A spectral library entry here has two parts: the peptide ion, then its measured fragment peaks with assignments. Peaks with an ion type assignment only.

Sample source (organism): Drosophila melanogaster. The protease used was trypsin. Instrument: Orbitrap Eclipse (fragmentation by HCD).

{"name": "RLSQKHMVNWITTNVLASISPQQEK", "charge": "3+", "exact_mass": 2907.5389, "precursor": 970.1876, "mass_to_charge": [159.09,173.13,201.12,216.10,226.12,258.15,315.17,404.21,483.22,547.80,613.38,629.33,632.33,640.84,688.87,697.38,716.36,739.40,747.90,750.43,789.42,798.43,829.44,846.44,846.94,855.45,896.47,904.98,916.47,953.01,961.52,964.51,980.54,987.51,997.04,1031.55,1094.59,1100.59,1199.66,1313.70,1365.75,1393.75,1414.75,1515.80], "intensity": [3103,2169,1823,1219,1483,1076,1453,1357,1244,1449,1971,9917,1313,5107,1700,6650,6323,1163,1565,1054,1456,1394,2216,1575,1908,6182,2004,5273,6377,1321,1768,1167,1884,8770,1191,1411,1809,10000,2150,2290,1158,1295,2379,5103], "label": ["Imm-W","LS-CO internal","LS internal","SQ internal","PQ internal","y2-H2O","y5^2+","y3","PQQE internal","b9^2+","b5","y5","b10-NH3^2+","b10^2+","b11-NH3^2+","b11^2+","y6","b12-NH3^2+","b12^2+","b6","b13-H2O^2+","b13^2+","y7","b14-H2O^2+","b14-NH3^2+","b14^2+","b15-NH3^2+","b15^2+","y8","b16-NH3^2+","b16^2+","precursor-NH3^3+","b8","y9","b17^2+","b18-H2O^2+","b9","y10","y11","y12","a11","b11","y13","y14"]}
Certainty: 99%

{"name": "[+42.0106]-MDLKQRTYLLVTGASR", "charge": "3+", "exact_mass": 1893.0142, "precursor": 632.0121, "mass_to_charge": [174.06,175.12,289.09,390.21,491.26,590.33,596.32,682.89,703.41,746.93,803.47,816.49,860.99,962.52], "intensity": [1881,2442,2170,3189,10000,7257,1221,4182,4988,5965,2199,2388,5035,1050], "label": ["b1","y1","b2","y4","y5","y6","b9^2+","y12^2+","y7","y13^2+","y14^2+","y8","y15^2+","y9-NH3"]}
Certainty: 99%

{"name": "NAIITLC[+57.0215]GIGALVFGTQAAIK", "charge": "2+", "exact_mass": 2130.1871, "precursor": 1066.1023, "mass_to_charge": [158.09,186.09,215.14,271.18,282.15,299.17,331.23,402.27,412.26,495.29,513.30,530.33,608.38,631.38,688.40,835.47,843.44,934.53,1047.62,1118.65,1175.68,1288.76,1289.76,1345.78,1488.78,1505.81,1618.89,1619.89,1719.94,1720.94,1833.03,1834.03], "intensity": [1193,3003,1155,1134,893,10000,1029,1256,2742,4236,2418,861,1589,791,3525,6143,766,3296,2094,1755,6758,900,948,4150,899,4268,1449,1694,2593,3489,1024,1729], "label": ["a2","b2","IT internal","a3","b3-NH3","b3","y3","y4","b4","b5-H2O","b5","y5","b6-H2O","y6","y7","y8","b8","y9","y10","y11","y12","y13","y13 isotope","y14","y15-NH3","y15","y16","y16 isotope","y17","y17 isotope","y18","y18 isotope"]}
Certainty: 99%